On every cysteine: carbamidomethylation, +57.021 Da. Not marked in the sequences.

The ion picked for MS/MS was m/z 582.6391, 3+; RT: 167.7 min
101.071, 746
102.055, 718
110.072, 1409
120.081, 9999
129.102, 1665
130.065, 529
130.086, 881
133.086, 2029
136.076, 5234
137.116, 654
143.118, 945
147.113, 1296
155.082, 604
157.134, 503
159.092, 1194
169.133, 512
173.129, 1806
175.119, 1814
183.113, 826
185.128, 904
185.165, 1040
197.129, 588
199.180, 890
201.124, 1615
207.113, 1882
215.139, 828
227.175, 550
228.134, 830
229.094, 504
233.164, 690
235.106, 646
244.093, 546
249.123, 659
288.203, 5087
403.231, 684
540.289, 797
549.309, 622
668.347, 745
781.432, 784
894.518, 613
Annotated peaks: 101.071 is immonium Q, 102.055 is immonium E, 110.072 is immonium H, 120.081 is immonium F, 173.129 is int. SL-CO, 175.119 is y1+, 183.113 is int. SL-H2O, 199.180 is int. LL-CO, 201.124 is int. SL, 207.113 is a2+, 227.175 is int. LL, 229.094 is int. NN, 235.106 is b2+, 244.093 is int. EN, 288.203 is y2+, 403.231 is y3+, 540.289 is y4+, 668.347 is y5+, 781.432 is y6+, 894.518 is y7+
ID: FSLENNFLLQHN(+0.98)IR
Certainty: 0.99
Modifications: deamidation on N12
Chemical formula: C79H120N22O23
Protein match: Signal transducer and activator of transcription 1-alpha/beta (STAT1, P42224)
Residues: 71-84
Taxon: Homo sapiens
Observed mass: 1744.895 Da

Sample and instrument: Sample organism: Homo sapiens. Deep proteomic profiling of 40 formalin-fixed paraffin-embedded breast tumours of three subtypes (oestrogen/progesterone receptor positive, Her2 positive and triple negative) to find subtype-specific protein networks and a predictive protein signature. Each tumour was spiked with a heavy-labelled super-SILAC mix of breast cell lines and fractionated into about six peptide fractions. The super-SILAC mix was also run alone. Sample conditions: material: breast tumour tissue (FFPE) spiked with super-SILAC mix. For digestion, trypsin was used. The experiment used HCD for fragmentation.